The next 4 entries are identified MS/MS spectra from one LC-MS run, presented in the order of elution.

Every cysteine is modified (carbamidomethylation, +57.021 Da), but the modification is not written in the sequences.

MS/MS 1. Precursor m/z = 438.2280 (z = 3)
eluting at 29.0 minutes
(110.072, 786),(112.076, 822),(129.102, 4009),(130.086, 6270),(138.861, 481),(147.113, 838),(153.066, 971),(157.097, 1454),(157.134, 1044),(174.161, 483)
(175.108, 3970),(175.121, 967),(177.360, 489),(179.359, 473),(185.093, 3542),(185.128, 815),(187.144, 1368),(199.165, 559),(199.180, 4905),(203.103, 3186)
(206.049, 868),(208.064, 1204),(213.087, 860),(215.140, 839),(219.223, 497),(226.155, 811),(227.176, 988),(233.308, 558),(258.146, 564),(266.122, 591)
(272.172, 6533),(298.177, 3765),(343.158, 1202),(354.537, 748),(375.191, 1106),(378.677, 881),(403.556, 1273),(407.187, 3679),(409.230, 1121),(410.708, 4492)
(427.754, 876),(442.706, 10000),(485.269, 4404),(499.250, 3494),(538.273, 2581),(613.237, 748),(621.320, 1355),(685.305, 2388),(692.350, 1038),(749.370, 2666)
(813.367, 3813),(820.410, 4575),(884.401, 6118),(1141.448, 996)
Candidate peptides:
  TTLIAGAM[+15.9949]EHPR (0.99)
Modifications: oxidation on M8 | Error: +1.3 ppm
Fragment annotation:
y8^2 442.706
y2 272.172
y8 884.401
LI-CO internal 199.180
y8-CH4SO 820.410
y8-CH4SO^2 410.708
a2 175.108
y7 813.367
b3-H2O 298.177
y7^2 407.187
b2-H2O 185.093
y9^2 499.250
b2 203.103
y7-CH4SO 749.370
y4 538.273
y5 685.305
TL-CO internal 187.144
y5^2 343.158
y3 409.230
y7-CH4SO^2 375.191
IA-CO internal 157.134
y6-CH4SO 692.350
LI internal 227.176
y1 175.121
y6^2 378.677
TL internal 215.140
IA internal 185.128
H immonium 110.072

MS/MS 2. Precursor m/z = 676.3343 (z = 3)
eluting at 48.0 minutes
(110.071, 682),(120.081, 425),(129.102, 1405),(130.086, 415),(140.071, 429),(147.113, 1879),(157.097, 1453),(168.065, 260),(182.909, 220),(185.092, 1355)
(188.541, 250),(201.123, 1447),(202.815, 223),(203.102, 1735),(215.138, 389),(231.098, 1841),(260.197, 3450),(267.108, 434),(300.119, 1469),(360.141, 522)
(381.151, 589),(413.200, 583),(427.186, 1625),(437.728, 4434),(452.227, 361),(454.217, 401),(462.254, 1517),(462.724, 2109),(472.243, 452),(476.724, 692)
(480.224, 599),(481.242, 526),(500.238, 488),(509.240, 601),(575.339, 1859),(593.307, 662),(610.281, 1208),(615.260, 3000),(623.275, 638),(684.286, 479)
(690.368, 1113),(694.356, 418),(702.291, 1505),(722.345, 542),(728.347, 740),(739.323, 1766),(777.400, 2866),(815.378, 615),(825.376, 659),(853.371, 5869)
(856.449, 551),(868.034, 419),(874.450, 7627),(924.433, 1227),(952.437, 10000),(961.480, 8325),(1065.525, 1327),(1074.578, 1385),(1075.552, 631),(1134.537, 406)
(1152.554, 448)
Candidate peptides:
  TEEIHENVISPSDLSDIK with an M+1 precursor (0.90)
Modifications: none
Fragment annotation:
b8 952.437
y9 961.480
y8 874.450
b7 853.371
y8^2 437.728
y2 260.197
PSDLSD internal 615.260
y7 777.400
y1 147.113
y5 575.339
b2 231.098
b6 739.323
a2 203.102
b7^2 427.186
y4 462.254
PSD internal 300.119
SP-CO internal 157.097
IS internal 201.123
y1-H2O 129.102
y10 1074.578
SP internal 185.092
b9 1065.525
b5 610.281
y6 690.368
b8^2 476.724
H immonium 110.071
a7 825.376
HEN internal 381.151
PSDL internal 413.200
y8-H2O 856.449
y9^2 481.242
b3 360.141
PSDLS internal 500.238
y9-H2O^2 472.243
b10 1152.554
HE internal 267.108
y1-NH3 130.086
b10-H2O 1134.537

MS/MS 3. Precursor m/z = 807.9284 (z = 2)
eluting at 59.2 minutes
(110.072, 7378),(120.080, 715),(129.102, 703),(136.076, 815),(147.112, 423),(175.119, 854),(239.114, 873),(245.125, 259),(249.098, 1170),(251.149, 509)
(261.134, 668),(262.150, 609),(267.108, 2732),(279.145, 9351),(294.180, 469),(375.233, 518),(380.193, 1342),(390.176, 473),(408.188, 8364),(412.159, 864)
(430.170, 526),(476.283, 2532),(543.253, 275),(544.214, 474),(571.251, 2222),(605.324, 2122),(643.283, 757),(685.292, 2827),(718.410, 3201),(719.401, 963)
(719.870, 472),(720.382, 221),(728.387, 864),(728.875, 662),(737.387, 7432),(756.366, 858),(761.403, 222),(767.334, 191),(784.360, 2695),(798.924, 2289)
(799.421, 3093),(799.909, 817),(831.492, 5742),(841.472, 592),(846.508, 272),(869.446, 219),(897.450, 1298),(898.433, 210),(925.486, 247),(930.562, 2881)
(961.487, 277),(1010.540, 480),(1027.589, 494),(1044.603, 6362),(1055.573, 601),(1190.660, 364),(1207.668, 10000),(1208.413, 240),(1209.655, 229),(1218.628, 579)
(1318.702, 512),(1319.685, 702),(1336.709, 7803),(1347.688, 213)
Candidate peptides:
  [+42.0106]-VHEYNVLLETLSR (0.99)
Modifications: acetylation on the N-terminus | Error: +0.6 ppm
Fragment annotation:
y10 1207.668
b2 279.145
b3 408.188
y11 1336.709
y12^2 737.387
H immonium 110.072
y9 1044.603
y7 831.492
y6 718.410
p-NH3^2 799.421
y8 930.562
b5 685.292
HE internal 267.108
b6 784.360
y4 476.283
p-H2O^2 798.924
b4 571.251
y5 605.324
a3 380.193
b7 897.450
HE-H2O internal 249.098
HE-CO internal 239.114
y12-H2O^2 728.387
HEY-H2O internal 412.159
a6 756.366
y1 175.119
Y immonium 136.076
y11-NH3 1319.685
b2-H2O 261.134
y12-NH3^2 728.875
y2 262.150
HEY internal 430.170
y3 375.233
y11-H2O 1318.702
a2 251.149
HEYN internal 544.214
b3-H2O 390.176
a4 543.253
y2-NH3 245.125
a7 869.446
b6-NH3 767.334

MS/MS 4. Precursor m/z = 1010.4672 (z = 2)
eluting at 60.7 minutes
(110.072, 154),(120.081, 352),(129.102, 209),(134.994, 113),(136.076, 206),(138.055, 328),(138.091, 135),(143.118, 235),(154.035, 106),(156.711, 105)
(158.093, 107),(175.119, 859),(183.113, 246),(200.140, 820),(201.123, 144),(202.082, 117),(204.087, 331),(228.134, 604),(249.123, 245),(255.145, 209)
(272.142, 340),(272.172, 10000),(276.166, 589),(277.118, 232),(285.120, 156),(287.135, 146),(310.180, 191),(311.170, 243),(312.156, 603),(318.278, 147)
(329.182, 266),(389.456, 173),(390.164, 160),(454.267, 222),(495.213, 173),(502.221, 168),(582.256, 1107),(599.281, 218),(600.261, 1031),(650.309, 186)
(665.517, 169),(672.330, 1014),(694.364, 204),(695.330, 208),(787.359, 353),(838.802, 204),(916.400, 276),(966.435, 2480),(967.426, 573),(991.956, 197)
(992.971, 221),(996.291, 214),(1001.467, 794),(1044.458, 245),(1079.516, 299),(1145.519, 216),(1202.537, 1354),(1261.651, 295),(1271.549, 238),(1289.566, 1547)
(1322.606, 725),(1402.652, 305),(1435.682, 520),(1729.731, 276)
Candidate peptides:
  QVTSNSLSGTQEDGLDDPR with an M+1 precursor (0.90)
Modifications: none
Fragment annotation:
y2 272.172
y12 1289.566
y11 1202.537
b6-NH3 600.261
y6 672.330
y1 175.119
a2 200.140
b2 228.134
b3-NH3 312.156
y7 787.359
y13 1402.652
y8 916.400
b3 329.182
VT-H2O internal 183.113
y9 1044.458
b3-H2O 311.170
y12-H2O 1271.549
b6-H2O 599.281
y2-NH3 255.145
y4 502.221
TSNS internal 390.164
GTQ internal 287.135
VT internal 201.123
SN internal 202.082
y1-NH3 158.093

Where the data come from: This one is from Homo sapiens. enzyme=trypsin. The method of fragmentation was HCD.